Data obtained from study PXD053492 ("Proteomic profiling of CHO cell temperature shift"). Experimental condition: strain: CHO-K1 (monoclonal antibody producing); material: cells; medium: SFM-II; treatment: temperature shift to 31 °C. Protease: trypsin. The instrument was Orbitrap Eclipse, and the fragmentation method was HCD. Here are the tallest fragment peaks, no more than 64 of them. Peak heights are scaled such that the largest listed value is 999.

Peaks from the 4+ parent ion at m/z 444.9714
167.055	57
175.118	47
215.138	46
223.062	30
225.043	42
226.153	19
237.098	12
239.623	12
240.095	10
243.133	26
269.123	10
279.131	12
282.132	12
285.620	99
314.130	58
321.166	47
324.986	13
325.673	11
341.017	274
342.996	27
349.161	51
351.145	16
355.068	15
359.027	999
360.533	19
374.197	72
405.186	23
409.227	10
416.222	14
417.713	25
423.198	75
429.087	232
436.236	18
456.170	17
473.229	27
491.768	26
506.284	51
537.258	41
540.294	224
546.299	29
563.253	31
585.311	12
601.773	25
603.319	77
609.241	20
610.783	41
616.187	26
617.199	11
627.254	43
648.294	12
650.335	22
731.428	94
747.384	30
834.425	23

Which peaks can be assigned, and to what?
y10^2 at 540.29; y6 at 731.43; b6 at 423.20; y4 at 506.28; internal-PGGH at 349.16; y1 at 175.12; b8 at 627.25; b14-H2O^2 at 563.25; y9^2 at 491.77; b6-H2O at 405.19; b8-H2O at 609.24; y10^3 at 360.53; y3 at 409.23; b4 at 269.12

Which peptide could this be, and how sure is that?
1. PGGGPGM[+15.9949]GAPGGHPKPPHR [98%]

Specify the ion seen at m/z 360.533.
m/z 360.533: y10^3, the last 10 residues (PGGHPKPPHR), charge 3+.

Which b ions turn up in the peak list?
b4, b6 and b8.

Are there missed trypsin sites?
Missed cleavages: none.